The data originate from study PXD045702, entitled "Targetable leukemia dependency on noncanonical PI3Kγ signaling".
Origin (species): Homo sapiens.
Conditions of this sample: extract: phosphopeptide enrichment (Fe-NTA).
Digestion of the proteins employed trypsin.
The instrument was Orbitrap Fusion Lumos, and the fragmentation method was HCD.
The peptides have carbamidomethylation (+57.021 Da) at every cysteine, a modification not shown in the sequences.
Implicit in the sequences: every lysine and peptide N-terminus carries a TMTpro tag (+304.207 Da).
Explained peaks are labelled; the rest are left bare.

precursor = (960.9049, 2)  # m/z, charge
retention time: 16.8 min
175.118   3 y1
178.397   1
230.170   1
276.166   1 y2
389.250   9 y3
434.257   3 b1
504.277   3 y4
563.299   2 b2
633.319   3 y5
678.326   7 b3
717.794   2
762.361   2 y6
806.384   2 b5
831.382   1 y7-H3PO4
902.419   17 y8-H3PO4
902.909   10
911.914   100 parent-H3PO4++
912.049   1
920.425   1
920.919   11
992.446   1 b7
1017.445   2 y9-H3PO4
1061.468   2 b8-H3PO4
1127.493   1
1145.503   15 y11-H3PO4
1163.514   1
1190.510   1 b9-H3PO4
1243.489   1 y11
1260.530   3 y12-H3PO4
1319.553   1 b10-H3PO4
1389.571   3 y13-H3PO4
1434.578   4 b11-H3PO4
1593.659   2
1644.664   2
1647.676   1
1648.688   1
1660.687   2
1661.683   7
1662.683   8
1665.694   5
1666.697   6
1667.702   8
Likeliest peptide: EEDGADAS[Phospho]EEDLTR
Probability: 99%
Calculated monoisotopic mass: 1919.7958 Da; Share of listed intensity explained: 72%; Cleavages seen: 11 of 13; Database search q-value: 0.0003; Protein's organism: Homo sapiens; Precursor neutral mass: 1919.795 Da